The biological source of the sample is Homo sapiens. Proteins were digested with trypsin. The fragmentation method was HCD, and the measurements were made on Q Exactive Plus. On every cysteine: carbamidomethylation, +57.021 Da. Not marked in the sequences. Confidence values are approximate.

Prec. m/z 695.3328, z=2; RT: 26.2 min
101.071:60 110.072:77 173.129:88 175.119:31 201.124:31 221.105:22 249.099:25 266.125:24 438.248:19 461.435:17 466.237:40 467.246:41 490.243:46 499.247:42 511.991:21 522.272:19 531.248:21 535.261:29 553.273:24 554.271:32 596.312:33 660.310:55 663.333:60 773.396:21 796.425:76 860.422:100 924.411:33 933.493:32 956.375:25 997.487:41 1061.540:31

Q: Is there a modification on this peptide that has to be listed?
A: Yes. What should be reported: oxidation on M8 and oxidation on M11.

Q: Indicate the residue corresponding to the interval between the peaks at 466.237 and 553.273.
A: A residue mass of 87.032, that of serine (S), matches the observed gap of 87.036.

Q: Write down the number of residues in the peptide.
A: Residue count: 12.

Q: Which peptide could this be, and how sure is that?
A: SIQHSISM(ox)PAM(ox)R
ID confidence: very strong

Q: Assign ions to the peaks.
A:
a(2) 173.129
H immonium 110.072
Q immonium 101.071
p-CH4SO²⁺ 663.333
y(6)-CH4SO 660.310
y(4) 490.243
b(9)²⁺ 499.247
b(9) 997.487
b(4) 466.237
y(8) 924.411
b(2) 201.124
y(1) 175.119
b(5)-H2O 535.261
QH internal 266.125
b(5) 553.273
y(9)²⁺ 531.248
y(7)-CH4SO 773.396
a(4) 438.248

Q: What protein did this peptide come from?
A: Isoform 4 of Tumor protein D52 (TPD52, P55327-4), residues 141 to 152 (shared; other genes: 1).

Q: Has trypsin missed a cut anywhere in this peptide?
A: No.

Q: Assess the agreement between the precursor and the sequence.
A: The theoretical m/z is 695.3343, which gives an error of -2.2 ppm.

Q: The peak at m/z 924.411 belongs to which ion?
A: m/z 924.411 is identified as y(8), representing the last 8 residues (SISMPAMR), charge 1+.